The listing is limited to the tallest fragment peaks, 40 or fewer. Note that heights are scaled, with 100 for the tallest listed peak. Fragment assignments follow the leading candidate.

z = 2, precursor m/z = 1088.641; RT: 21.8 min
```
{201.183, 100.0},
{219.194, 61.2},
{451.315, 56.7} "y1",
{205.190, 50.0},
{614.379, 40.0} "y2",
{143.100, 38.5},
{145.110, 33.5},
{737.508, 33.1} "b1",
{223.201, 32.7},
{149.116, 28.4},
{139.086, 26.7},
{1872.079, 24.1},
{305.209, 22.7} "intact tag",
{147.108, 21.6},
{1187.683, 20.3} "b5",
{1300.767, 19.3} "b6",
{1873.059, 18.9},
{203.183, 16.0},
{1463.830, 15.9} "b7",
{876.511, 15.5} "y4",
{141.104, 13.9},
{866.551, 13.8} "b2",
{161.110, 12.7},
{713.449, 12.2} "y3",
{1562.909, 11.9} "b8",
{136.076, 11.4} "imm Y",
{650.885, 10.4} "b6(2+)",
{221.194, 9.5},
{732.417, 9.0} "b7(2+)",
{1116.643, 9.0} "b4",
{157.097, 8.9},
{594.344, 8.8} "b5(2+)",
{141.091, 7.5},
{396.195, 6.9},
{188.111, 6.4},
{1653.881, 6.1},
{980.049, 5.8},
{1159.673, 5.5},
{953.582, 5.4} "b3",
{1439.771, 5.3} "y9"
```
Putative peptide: (itraq8)-K(itraq8)ESYAIYVYK(itraq8)
Match confidence: 99%
Modifications: an iTRAQ 8-plex tag on the N-terminus, an iTRAQ 8-plex tag on K1 and an iTRAQ 8-plex tag on K10
Formula: C82[13C]21H162N21[15N]3O26
Monoisotopic mass: 2175.2708 Da
Share of listed intensity explained: 37%

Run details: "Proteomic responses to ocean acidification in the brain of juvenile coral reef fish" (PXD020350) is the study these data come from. Sampled organism(s): Acanthochromis polyacanthus. Recorded for this sample: material: whole brain; time: juvenile, 5 weeks old; extract: protein, tryptic peptides, SCX fractionated; mixed channels: control and elevated CO2 (short-term, long-term, inter-generational) for sensitive and tolerant parental phenotypes. Digest: trypsin. Source instrument: Q Exactive HF.